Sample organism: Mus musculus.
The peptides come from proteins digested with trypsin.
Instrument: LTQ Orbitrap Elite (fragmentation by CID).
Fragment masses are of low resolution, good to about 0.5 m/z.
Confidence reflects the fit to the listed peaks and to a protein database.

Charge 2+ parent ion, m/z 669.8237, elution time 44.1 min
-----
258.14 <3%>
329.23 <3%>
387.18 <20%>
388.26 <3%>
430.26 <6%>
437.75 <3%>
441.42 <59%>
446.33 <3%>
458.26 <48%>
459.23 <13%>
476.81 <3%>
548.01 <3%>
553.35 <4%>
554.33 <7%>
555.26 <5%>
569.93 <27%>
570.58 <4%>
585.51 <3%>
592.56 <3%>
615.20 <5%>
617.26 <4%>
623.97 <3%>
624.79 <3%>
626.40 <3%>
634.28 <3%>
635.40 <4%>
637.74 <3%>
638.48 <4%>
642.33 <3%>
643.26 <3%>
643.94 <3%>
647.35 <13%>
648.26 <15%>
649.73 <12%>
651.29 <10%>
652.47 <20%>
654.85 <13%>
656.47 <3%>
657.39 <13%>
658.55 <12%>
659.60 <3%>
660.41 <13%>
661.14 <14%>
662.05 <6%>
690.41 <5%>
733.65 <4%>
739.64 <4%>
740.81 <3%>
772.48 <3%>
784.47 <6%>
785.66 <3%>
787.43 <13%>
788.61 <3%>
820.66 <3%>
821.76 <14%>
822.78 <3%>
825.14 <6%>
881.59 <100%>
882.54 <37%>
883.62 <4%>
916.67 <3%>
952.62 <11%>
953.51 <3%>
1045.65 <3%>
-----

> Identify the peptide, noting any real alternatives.
AEWAPPESAAGPR
How sure: 98%

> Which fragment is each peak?
329.23 = y3, 784.47 = y8, 881.59 = y9, 441.42 = y9 2+, 952.62 = y10, 476.81 = y10 2+, 569.93 = y11 2+, 387.18 = b3, 458.26 = b4, 652.47 = b6, 430.26 = a4, 661.14 = precursor-H2O 2+, 388.26 = b3 iso1, 459.23 = b4 iso1, 785.66 = y8 iso1, 882.54 = y9 iso1, 953.51 = y10 iso1

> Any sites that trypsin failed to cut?
It has none.

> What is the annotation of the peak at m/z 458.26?
Ion b4 is the peak at m/z 458.26: the first 4 residues (AEWA), charge 1+.